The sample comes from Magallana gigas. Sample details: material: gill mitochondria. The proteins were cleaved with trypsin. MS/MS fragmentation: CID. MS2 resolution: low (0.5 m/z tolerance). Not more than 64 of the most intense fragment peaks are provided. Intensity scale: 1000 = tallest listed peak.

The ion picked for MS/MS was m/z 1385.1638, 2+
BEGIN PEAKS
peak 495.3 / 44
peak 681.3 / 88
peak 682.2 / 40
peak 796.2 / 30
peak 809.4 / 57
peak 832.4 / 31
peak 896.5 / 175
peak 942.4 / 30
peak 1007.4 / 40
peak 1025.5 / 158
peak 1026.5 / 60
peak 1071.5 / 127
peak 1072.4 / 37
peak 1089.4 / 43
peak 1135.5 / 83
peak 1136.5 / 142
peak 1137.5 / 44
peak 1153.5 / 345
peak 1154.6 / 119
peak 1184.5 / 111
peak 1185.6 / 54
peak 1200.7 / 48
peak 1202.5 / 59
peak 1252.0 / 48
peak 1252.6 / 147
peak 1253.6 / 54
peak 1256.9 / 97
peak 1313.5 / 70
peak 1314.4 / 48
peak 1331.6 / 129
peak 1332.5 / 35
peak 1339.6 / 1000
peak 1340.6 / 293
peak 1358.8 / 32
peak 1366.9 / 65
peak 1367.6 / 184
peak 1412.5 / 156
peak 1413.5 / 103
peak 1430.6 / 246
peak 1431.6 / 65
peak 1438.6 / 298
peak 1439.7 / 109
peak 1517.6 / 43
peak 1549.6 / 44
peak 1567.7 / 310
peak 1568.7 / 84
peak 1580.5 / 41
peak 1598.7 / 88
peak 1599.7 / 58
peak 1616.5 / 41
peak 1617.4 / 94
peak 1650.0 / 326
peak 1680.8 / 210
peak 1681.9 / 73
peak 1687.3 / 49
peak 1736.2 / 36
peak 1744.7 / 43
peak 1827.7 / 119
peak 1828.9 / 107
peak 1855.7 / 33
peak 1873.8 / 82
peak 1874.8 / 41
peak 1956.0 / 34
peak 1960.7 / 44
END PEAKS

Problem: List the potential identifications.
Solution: EQIESLGGQFLEVSVQESGAGEGGYAK (very high, 99%)

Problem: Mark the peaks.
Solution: [(495.3, "y5"), (681.3, "y7"), (809.4, "y9"), (896.5, "y10"), (1025.5, "y11"), (1153.5, "y12"), (1252.6, "y13"), (1339.6, "y14"), (1438.6, "y15"), (1567.7, "y16"), (1680.8, "y17"), (1827.7, "y18"), (1956.0, "y19"), (1256.9, "y25++"), (942.4, "b9"), (1089.4, "b10"), (1202.5, "b11"), (1331.6, "b12"), (1430.6, "b13"), (1517.6, "b14"), (1744.7, "b16"), (1873.8, "b17"), (1960.7, "b18"), (1007.4, "y11-H2O"), (1136.5, "y12-NH3"), (1549.6, "y16-H2O"), (796.2, "b8-H2O"), (1071.5, "b10-H2O"), (1184.5, "b11-H2O"), (1313.5, "b12-H2O"), (1412.5, "b13-H2O"), (1598.7, "b15-H2O"), (1855.7, "b17-H2O"), (1135.5, "y23++ or y12-H2O"), (1026.5, "y11 M+1"), (1137.5, "y12-NH3 M+1"), (1154.6, "y12 M+1"), (1253.6, "y13 M+1"), (1332.5, "b12 M+1"), (1340.6, "y14 M+1"), (1413.5, "b13-H2O M+1"), (1431.6, "b13 M+1"), (1439.7, "y15 M+1"), (1568.7, "y16 M+1"), (1681.9, "y17 M+1"), (1828.9, "y18 M+1"), (1874.8, "b17 M+1")]

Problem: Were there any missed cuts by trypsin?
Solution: No site was missed.

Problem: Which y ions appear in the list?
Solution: y5, y7, y9, y10, y11, y12, y13, y14, y15, y16, y17, y18, y19 and y25.

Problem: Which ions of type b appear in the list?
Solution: b9, b10, b11, b12, b13, b14, b16, b17 and b18.